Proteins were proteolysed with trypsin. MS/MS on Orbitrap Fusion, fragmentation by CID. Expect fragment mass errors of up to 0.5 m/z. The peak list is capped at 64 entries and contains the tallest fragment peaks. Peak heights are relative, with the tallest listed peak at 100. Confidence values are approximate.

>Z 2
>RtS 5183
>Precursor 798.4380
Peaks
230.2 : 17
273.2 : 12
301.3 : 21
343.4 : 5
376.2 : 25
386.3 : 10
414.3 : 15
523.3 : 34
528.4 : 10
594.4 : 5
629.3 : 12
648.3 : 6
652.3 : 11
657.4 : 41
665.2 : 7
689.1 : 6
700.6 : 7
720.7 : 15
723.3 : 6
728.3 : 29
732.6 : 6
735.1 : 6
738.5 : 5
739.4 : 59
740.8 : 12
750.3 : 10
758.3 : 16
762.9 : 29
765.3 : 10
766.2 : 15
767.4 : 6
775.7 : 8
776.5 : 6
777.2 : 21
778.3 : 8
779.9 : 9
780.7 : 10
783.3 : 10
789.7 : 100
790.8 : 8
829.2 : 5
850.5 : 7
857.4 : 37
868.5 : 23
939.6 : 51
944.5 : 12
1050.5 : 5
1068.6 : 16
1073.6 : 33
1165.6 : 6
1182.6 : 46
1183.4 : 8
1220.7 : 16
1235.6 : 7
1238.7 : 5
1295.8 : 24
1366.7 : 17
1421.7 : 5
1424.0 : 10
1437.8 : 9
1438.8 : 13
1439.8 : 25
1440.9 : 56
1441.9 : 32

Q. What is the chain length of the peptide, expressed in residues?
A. Number of residues: 10.

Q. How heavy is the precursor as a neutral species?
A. The m/z less the proton mass (1.00728), all multiplied by 2, is 1594.861 Da.

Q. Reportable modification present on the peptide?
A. Yes; a TMT 6/10/11-plex tag on the N-terminus and a TMT 6/10/11-plex tag on K10.

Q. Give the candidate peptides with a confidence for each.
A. (+229.16)-AINEAESEFK(+229.16) (prob. 0.99)

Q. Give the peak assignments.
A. 376.2 = y1 | 523.3 = y2 | 652.3 = y3 | 739.4 = y4 | 868.5 = y5 | 939.6 = y6 | 1068.6 = y7 | 1182.6 = y8 | 1295.8 = y9 | 648.3 = y9^2+ | 301.3 = b1 | 414.3 = b2 | 528.4 = b3 | 657.4 = b4 | 728.3 = b5 | 857.4 = b6 | 944.5 = b7 | 1073.6 = b8 | 1220.7 = b9 | 850.5 = y5-18 | 1050.5 = y7-18 | 1165.6 = y8-17 | 273.2 = a1 | 386.3 = a2 | 629.3 = a4 | 789.7 = precursor-18^2+

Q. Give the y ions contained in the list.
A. y1, y2, y3, y4, y5, y6, y7, y8 and y9.

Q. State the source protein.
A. Cwf19l2 protein (PAPYR_6563, A0ABQ8UF21), residues 495 to 504.

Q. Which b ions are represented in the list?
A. b1, b2, b3, b4, b5, b6, b7, b8 and b9.

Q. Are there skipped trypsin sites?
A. Missed sites: 0.